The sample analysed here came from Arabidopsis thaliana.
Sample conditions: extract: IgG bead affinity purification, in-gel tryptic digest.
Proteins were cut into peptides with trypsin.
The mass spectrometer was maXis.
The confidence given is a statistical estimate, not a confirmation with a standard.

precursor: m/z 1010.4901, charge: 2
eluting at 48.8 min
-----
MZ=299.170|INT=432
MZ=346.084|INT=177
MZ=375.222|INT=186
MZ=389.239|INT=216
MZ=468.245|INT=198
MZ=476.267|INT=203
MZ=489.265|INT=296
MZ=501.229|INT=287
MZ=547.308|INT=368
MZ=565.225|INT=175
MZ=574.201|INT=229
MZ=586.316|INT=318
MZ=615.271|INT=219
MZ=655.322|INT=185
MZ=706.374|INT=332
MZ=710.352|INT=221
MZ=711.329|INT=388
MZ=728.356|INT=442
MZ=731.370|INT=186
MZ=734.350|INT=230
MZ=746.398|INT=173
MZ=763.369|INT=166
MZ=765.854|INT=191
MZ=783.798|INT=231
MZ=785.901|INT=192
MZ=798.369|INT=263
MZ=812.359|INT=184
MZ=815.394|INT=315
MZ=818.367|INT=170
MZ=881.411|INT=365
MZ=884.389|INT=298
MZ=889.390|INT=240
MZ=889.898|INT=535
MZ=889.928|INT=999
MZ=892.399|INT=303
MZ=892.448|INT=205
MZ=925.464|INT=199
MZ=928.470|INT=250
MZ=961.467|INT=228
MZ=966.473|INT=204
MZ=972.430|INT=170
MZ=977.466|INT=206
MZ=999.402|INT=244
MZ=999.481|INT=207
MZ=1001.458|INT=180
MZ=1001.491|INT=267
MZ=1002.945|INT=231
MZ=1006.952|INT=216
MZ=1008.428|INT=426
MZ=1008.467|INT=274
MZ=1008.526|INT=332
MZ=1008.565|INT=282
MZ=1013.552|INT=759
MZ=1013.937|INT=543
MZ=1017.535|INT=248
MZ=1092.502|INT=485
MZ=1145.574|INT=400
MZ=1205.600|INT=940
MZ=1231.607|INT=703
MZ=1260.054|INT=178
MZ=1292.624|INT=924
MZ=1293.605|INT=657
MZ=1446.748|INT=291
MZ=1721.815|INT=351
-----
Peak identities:
389.239  y3
476.267  y4
547.308  y5
977.466  y9
1092.502  y10
1205.600  y11
1292.624  y12
1721.815  y16
299.170  b3
501.229  b5
615.271  b6
728.356  b7
815.394  b8
928.470  b9
710.352  b7-H2O
711.329  b7-NH3
798.369  b8-NH3
1001.491  precursor-H2O++
346.084  int DDD
Putative peptide: NAIDSNISLDDDTVASIEK (confidence 0.99)
PTMs: none; Elemental formula: C83H138N22O36; Calculated monoisotopic mass: 2018.9644 Da; Mass error: +0.6 ppm; Share of listed intensity explained: 34%; Bond coverage: 10 of 18; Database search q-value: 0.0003; Measured neutral mass: 2018.966 Da; Stretches of unproven order: N1-I3, D4-S5, D11-V14, I17-K19